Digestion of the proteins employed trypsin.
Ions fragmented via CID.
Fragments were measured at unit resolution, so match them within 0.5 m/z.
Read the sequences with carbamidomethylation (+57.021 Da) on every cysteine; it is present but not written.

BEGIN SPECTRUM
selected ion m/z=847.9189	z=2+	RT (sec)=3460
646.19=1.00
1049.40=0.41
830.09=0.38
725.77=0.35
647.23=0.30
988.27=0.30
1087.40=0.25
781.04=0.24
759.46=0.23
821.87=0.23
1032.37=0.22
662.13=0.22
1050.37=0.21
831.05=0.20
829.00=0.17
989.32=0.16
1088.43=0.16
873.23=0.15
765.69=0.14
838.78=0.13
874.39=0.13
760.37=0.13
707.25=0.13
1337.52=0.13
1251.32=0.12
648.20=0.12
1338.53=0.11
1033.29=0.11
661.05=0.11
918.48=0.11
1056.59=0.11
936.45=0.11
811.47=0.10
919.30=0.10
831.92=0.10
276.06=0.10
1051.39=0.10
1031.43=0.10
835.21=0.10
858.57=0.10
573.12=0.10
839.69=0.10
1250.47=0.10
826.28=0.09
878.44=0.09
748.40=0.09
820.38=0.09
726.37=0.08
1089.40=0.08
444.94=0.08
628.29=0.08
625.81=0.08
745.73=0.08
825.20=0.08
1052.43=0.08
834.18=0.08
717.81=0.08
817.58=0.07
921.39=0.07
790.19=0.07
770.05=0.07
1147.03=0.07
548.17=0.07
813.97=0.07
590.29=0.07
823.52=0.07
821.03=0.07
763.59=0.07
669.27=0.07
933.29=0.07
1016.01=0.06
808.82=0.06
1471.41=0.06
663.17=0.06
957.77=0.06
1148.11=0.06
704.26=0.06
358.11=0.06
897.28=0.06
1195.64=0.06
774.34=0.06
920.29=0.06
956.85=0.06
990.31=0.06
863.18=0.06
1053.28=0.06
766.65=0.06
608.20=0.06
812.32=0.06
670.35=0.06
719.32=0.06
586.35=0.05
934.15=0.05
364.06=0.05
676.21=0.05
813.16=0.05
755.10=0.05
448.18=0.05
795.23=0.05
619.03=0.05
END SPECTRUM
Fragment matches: {"y2": 276.06, "y4": 448.18, "y6": 646.19, "y8": 873.23, "y9": 988.27, "y10": 1087.40, "y11": 1250.47, "y11^2": 625.81, "y12": 1337.52, "y12^2": 669.27, "y13^2": 725.77, "b3": 358.11, "b5": 608.20, "b6": 707.25, "b8": 936.45, "b9": 1049.40, "b5-H2O": 590.29, "b9-H2O": 1031.43, "b9-NH3": 1032.37, "precursor-H2O^2": 838.78, "y6+i": 647.23, "y9+i": 989.32, "b9-NH3+i": 1033.29, "b9+i": 1050.37, "y10+i": 1088.43, "y12+i": 1338.53}
Candidates, best first:
* MIISYVDNLPTGDEK, confident, 99%
Molecular formula: C74H119N17O26S
Calculated mass: 1693.8233 Da
Mass error: -0.0 ppm
Intensity explained: 42%
Backbone bonds with an ion: 10 of 14
Precursor neutral mass: 1693.823 Da
Stretches of unproven order: M1-I2, P10-T11, G12-D13, E14-K15